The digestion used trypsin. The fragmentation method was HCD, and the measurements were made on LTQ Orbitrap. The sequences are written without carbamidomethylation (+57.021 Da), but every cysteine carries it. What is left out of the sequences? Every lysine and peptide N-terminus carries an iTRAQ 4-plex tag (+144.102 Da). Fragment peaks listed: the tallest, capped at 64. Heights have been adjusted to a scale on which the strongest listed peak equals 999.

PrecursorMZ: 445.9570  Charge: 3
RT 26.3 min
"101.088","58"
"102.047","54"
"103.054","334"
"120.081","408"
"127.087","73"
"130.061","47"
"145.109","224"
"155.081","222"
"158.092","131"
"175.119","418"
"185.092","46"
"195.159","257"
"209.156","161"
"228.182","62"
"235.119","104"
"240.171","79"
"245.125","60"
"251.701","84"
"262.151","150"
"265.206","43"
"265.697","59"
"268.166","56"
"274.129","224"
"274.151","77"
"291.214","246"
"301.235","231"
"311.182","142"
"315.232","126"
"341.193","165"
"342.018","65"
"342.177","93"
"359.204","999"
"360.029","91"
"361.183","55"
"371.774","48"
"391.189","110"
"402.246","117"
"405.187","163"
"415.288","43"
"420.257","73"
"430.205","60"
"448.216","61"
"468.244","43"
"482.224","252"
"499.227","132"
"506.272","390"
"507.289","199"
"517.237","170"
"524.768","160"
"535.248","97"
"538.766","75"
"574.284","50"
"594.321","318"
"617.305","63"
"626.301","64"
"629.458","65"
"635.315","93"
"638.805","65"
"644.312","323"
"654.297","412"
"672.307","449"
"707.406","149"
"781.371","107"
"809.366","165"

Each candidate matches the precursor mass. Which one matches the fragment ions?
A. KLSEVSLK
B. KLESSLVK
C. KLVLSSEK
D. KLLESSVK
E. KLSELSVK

Candidate C.

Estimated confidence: 99%
Fragment assignments:
145.109 intact tag
209.156 b1++
265.697 b2++
291.214 y1+
315.232 b3++
371.774 b4++
402.246 y2-H2O+
415.288 b5++
420.257 y2+
507.289 y3+
594.321 y4+
629.458 b3+
707.406 y5+